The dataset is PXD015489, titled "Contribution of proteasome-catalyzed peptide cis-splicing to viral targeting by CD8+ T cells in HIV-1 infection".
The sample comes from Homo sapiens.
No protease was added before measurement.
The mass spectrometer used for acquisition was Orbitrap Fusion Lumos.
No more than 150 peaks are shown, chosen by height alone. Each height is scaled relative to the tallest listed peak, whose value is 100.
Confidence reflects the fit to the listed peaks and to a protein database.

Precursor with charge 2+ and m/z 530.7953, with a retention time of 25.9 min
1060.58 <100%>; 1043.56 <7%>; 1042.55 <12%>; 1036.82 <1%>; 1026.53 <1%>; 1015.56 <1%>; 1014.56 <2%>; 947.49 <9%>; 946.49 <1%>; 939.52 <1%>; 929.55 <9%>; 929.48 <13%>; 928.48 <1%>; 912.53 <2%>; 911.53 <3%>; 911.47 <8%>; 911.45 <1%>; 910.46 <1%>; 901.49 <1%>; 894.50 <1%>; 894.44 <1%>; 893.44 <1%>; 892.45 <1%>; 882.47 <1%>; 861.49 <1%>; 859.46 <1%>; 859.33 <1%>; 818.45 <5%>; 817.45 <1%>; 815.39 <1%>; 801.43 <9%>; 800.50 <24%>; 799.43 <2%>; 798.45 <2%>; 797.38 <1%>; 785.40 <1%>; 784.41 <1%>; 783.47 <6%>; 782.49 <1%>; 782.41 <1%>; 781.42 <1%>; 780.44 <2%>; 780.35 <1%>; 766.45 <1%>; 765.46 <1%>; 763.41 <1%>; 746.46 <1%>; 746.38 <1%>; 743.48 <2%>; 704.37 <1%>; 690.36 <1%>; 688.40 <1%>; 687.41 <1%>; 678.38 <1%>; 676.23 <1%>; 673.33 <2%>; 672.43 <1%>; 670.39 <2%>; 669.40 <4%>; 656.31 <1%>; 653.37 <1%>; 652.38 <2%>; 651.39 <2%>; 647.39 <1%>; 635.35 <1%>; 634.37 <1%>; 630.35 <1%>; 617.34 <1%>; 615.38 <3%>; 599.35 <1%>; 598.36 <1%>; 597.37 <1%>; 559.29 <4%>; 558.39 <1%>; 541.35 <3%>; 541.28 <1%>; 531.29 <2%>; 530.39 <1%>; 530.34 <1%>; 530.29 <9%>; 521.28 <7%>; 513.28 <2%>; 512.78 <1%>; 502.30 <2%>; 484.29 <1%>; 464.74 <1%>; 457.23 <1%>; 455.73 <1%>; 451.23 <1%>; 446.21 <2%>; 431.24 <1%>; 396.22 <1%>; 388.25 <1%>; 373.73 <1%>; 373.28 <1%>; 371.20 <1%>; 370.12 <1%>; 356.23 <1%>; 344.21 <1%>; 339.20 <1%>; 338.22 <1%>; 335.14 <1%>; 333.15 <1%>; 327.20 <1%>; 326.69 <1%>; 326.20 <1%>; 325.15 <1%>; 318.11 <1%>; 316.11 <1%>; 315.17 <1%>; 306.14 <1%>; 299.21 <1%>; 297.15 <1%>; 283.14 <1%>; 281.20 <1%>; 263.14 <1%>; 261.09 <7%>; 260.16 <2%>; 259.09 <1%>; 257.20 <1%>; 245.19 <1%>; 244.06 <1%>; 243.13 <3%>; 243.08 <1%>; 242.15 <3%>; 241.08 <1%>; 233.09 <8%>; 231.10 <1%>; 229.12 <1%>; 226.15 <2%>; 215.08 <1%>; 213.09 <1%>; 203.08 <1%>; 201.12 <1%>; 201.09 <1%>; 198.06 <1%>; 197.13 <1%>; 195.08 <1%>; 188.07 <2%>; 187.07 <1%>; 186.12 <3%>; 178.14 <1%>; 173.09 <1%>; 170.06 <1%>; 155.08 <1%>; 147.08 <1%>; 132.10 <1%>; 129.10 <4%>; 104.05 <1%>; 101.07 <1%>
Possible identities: {"MEGKINKQL": "confident, 99%"}
Mods: none
Elemental formula: C45H81N13O14S
Monoisotopic mass: 1059.5747 Da
Explained intensity: 64%
Bond coverage: 8 of 8
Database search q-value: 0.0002
From protein: Nucleolar protein 58 (NOP58, Q9Y2X3)
Stretches of unproven order: none
Interpreted peaks:
immonium Q: 101.07
immonium M: 104.05
y1: 132.10
a2: 233.09
y2-H2O: 242.15
b2-H2O: 243.08
y2-NH3: 243.13
y2: 260.16
b2: 261.09
EGK-H2O internal: 297.15
GKI internal: 299.21
EGK internal: 315.17
b3: 318.11
KIN internal: 356.23
NKQ internal: 371.20
y3: 388.25
b4: 446.21
y4-H2O: 484.29
y4: 502.30
a5: 531.29
b5-H2O: 541.28
b5: 559.29
y5-NH3: 598.36
y5-NH3 iso1: 599.35
y5: 615.38
b6-NH3: 656.31
b6: 673.33
y6: 743.48
y7-NH3: 783.47
y7: 800.50
b7: 801.43
a8: 901.49
b8-H2O: 911.47
y8-H2O: 911.53
y8-H2O iso1: 912.53
b8: 929.48
y8: 929.55
p: 1060.58